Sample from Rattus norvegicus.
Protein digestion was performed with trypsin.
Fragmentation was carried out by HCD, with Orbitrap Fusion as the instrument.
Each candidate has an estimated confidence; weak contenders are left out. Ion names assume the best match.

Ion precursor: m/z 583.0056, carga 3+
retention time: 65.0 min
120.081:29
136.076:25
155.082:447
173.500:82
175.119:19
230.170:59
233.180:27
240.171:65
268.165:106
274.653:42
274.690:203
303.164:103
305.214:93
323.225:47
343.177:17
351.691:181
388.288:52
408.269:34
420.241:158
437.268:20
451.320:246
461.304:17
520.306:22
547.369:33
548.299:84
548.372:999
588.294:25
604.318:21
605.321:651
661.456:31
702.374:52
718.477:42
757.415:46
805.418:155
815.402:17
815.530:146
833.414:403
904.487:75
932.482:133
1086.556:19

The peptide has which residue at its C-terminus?
K = lysine.

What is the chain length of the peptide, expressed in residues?
Number of residues: 11.

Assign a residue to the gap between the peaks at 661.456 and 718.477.
The two peaks differ by 57.021; this matches glycine (G), residue mass 57.021.

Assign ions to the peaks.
{"internal GP": 155.082, "internal PGL": 268.165, "y2 2+": 274.690, "intact tag": 305.214, "y5 2+": 408.269, "b1": 420.241, "y1": 451.320, "a2": 520.306, "b2": 548.299, "y2": 548.372, "b3-NH3": 588.294, "b3": 605.321, "y3": 661.456, "b4": 702.374, "y4": 718.477, "a5": 805.418, "b5-H2O": 815.402, "y5": 815.530, "b5": 833.414, "a6": 904.487, "b6": 932.482, "b8": 1086.556}

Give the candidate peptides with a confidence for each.
[+304.2071]-DQGPMVPGLPK[+304.2071] (0.99)